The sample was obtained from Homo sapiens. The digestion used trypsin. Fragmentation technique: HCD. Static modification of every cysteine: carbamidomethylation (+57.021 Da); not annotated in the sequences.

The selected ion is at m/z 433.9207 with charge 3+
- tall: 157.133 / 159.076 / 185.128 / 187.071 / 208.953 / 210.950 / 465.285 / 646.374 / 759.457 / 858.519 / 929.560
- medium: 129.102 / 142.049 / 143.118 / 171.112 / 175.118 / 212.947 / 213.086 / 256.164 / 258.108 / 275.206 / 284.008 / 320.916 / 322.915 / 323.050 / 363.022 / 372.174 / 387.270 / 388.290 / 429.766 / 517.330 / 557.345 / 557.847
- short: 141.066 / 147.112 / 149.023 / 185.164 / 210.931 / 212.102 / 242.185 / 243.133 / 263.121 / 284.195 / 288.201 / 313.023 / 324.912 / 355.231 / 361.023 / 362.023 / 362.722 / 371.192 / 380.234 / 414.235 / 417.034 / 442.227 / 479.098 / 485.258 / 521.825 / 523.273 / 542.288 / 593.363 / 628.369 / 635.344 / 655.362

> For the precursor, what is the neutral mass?
1298.740 Da, where the mass equals 3 times (m/z − 1.00728).

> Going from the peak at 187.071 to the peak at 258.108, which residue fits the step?
The peaks are 71.037 apart, matching alanine (A) with residue mass 71.037.

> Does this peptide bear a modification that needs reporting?
Yes. What should be reported: deamidation on N1.

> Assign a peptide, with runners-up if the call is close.
N[Deamidated]AAIAVLEELKK - 0.99

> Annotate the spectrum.
129.102 y1-H2O; 143.118 internal-AV-CO; 147.112 y1; 157.133 internal-AI-CO; 159.076 a2; 171.112 internal-AV; 185.128 internal-AI; 187.071 b2; 242.185 internal-LK; 243.133 internal-LE; 256.164 internal-AAI; 258.108 b3; 275.206 y2; 284.195 internal-IAV; 355.231 internal-AIAV; 371.192 b4; 372.174 internal-LEE; 380.234 y6++; 388.290 y3; 414.235 a5; 429.766 y7++; 442.227 b5; 465.285 y8++; 485.258 internal-LEEL; 517.330 y4; 521.825 y9++; 557.345 y10++; 557.847 y10++ iso1; 628.369 y5-H2O; 646.374 y5; 759.457 y6; 858.519 y7; 929.560 y8